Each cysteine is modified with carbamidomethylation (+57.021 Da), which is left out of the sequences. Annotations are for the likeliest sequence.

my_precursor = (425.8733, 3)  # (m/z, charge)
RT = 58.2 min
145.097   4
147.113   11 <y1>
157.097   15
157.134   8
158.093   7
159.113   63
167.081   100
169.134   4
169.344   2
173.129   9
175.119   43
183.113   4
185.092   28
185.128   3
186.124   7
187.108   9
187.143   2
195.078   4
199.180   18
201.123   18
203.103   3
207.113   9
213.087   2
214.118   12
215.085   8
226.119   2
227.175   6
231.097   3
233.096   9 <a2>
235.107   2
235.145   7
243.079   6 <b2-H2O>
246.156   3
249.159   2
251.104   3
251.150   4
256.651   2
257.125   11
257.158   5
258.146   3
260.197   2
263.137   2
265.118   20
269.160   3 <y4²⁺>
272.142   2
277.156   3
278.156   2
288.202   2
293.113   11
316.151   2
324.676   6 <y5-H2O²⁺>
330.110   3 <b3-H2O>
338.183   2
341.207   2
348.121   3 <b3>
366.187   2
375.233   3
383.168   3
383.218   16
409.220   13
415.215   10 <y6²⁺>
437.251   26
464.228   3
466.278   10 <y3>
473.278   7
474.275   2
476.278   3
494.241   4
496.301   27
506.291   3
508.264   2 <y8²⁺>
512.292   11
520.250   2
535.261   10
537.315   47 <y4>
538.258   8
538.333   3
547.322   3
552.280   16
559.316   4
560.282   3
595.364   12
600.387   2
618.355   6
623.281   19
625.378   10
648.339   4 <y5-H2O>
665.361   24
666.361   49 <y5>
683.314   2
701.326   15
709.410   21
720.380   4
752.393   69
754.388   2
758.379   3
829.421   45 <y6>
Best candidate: EMSVYEAYRK - 0.99
Calculated monoisotopic mass: 1274.5965 Da
Share of listed intensity explained: 20%
Backbone bonds with an ion: 7 of 9
Protein match: Plectin (PLEC, Q15149)
Position in protein: 4288-4297
Taxon: Homo sapiens
Order not fixed by the main ion series: E1-M2, Y8-R9

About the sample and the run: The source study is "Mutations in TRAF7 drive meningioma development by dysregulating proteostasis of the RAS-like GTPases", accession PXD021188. Sample origin: Homo sapiens. Protease for the digest: trypsin. The spectra were recorded on Q Exactive HF.